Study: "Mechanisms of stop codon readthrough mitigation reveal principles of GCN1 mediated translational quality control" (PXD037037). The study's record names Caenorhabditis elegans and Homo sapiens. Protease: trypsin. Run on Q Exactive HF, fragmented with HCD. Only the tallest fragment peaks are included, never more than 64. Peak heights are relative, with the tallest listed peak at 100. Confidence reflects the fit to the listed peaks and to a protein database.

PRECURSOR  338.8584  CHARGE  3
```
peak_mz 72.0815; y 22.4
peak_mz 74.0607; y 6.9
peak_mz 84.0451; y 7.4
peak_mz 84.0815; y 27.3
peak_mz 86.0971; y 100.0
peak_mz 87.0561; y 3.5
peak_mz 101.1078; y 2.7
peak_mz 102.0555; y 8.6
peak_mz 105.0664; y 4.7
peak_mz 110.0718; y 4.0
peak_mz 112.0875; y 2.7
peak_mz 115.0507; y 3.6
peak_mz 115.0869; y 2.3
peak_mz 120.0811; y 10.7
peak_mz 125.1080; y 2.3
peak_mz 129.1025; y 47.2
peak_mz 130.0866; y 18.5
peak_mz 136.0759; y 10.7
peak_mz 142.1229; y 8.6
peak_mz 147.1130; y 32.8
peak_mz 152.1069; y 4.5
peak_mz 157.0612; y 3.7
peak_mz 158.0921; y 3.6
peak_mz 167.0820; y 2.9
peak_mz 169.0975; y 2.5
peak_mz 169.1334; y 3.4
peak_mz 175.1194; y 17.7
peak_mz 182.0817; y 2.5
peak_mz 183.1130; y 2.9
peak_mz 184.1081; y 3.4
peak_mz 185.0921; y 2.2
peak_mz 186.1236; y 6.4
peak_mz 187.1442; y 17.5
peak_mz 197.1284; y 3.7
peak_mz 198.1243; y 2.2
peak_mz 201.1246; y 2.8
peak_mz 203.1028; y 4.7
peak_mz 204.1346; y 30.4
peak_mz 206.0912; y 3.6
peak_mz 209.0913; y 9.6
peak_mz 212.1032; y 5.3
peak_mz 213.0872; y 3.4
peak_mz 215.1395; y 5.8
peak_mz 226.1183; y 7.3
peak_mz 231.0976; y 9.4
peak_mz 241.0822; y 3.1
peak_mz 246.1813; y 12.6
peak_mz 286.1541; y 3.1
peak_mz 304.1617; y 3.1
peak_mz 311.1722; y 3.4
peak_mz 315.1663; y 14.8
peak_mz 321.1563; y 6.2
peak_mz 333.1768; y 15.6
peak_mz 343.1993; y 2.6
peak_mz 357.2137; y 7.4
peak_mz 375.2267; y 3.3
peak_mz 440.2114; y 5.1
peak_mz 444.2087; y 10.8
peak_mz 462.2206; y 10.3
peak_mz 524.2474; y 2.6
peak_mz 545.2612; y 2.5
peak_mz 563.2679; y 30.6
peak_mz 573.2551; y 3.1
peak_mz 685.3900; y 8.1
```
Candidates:
  SNKPNVEVK	confident
Modifications: none | Elemental formula: C43H75N13O15 | Monoisotopic mass: 1013.5506 Da | Error: +2.8 ppm | Share of listed intensity explained: 37% | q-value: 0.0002 | Source protein: Endoplasmic reticulum chaperone BiP homolog (hsp-4, P20163) | Protein positions: 126-134 | Precursor neutral mass: 1013.553 Da | Stretches of unproven order: S1-K3, P4-V6
Interpreted peaks: y1-H2O 129.1025, y1 147.1130, Imm-K-NH3 84.0815, Imm-V 72.0815, y1-NH3 130.0866, p-NH3+++ 333.1768, y2 246.1813, Imm-E 102.0555, y6 685.3900, y3-H2O 357.2137, Imm-E-H2O 84.0451, y1++ 74.0607, Imm-N 87.0561, PNV internal 311.1722, y3 375.2267, y5-NH3++ 286.1541, Imm-K 101.1078, b5-NH3 524.2474, y6++ 343.1993